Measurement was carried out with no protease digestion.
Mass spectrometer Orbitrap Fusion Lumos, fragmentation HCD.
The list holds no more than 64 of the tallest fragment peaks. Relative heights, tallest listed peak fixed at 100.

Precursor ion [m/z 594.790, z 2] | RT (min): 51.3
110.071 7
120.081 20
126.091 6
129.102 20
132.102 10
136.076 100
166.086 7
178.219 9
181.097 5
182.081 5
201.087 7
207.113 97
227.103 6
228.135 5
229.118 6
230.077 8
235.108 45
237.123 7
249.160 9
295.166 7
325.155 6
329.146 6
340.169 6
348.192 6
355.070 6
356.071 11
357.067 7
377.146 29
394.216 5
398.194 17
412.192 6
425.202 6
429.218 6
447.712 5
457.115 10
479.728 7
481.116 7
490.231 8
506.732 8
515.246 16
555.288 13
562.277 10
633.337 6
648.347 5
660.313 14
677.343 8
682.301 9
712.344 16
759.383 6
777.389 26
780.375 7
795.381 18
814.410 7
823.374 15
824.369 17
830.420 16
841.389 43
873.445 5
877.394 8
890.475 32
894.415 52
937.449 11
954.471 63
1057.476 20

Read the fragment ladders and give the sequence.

Precursor m/z 594.790 at 2+ works out to 1187.565 Da neutral mass.

We read the y series from the C-terminus, starting from water plus a proton (19.018):
y1 132.102: +113.084 = L/I
y2 295.166: +163.064 = Y
y? 712.344: +417.178 = a gap, not read here
y? 841.389: +129.045 = E
y? 954.471: +113.082 = L/I
Remainder from the last y ion to MH+: 234.10 = maybe A + Y, or F + S, or H + P; order not shown

Series: b; read from: N-terminus; start: a proton (1.007):
b2 235.108: +234.101 = maybe A + Y, or F + S, or H + P; order not shown
b3 348.192: +113.084 = L/I
b5 633.337: +285.145 = maybe E + R, or V + W; order not shown
b6 780.375: +147.038 = M(+15.99)
b7 894.415: +114.040 = N
b8 1057.476: +163.061 = Y
From the end of the b ladder to the whole peptide (MH+, less water): 113.09 = L/I

Given the precursor mass, the b ion at 633.337 and the y ion at 712.344 break bonds that are 156.10 apart: R

That gives [234.101]LERM[Oxidation]NYL; these steps do not settle the rest. Read L as L or I.

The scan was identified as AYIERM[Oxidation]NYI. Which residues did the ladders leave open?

Gap 234.101 -> AY (234.100)
The peptide's calculated mass is 1187.564 Da.

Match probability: 0.99
Fragment annotation: 132.102 is y1, 136.076 is imm(Y), 207.113 is a2, 235.108 is b2, 295.166 is y2, 348.192 is b3, 412.192 is y6-H2O++, 447.712 is b7++, 633.337 is b5, 648.347 is y5-CH4SO, 712.344 is y5, 777.389 is y6-CH4SO, 780.375 is b6, 823.374 is y6-H2O, 824.369 is y6-NH3, 830.420 is b7-CH4SO, 841.389 is y6, 877.394 is b7-NH3, 890.475 is y7-CH4SO, 894.415 is b7, 937.449 is y7-NH3, 954.471 is y7, 1057.476 is b8